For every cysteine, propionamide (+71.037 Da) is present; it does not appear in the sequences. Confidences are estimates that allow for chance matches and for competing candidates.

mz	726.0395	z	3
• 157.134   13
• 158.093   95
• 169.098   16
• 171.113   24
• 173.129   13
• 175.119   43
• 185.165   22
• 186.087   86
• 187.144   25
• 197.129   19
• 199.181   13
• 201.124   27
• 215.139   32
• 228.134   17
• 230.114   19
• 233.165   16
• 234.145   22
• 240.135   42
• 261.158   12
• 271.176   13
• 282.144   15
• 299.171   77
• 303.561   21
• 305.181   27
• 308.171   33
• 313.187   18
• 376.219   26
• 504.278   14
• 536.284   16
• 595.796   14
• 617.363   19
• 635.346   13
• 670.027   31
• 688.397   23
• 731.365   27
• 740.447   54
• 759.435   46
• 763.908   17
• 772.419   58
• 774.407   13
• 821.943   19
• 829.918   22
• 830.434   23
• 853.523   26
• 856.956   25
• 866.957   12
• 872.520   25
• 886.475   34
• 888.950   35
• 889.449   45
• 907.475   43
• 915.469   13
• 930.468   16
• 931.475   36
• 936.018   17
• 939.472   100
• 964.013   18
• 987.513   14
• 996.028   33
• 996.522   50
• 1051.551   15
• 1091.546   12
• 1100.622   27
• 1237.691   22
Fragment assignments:
a2: 158.093
b2: 186.087
LT-CO internal: 187.144
LT-H2O internal: 197.129
LT internal: 215.139
TQ internal: 230.114
y2: 234.145
a3: 271.176
b3-NH3: 282.144
b3: 299.171
y3: 305.181
ALQ internal: 313.187
y4: 376.219
y5: 504.278
y6: 617.363
y7: 688.397
y8: 759.435
y15-NH3++: 829.918
y16-CH4SO++: 856.956
y9: 872.520
y16++: 888.950
y16++ isotope: 889.449
y17-CH4SO++: 907.475
y17-H2O++: 930.468
y17++: 939.472
y11: 1100.622
y12: 1237.691
Best hit: NALTTQM(ox)YHDIIAALQAASK, probability 99%
Modifications: oxidation on M7
Elemental formula: C94H154N26O31S
Monoisotopic mass: 2175.0994 Da
Intensity explained: 52%
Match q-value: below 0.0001
Organism: Bos taurus
Stretches of unproven order: N1-A2, T5-Y8, D10-I11, S19-K20
Probable second peptide in the scan: GIHVEVPAAEANHLGPLQVAR (3+, m/z 726.73): b2 171.113, y1 175.119, b3 308.171, b5 536.284, b6 635.346, y8 853.523

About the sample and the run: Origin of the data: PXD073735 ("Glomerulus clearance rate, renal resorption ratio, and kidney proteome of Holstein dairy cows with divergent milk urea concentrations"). The sample comes from Bos taurus. Experimental condition: strain: German Holstein; material: kidney cortex and medulla; medium: total mixed ration, 15% crude protein. For digestion, trypsin was used. The peptides were measured on Q Exactive HF.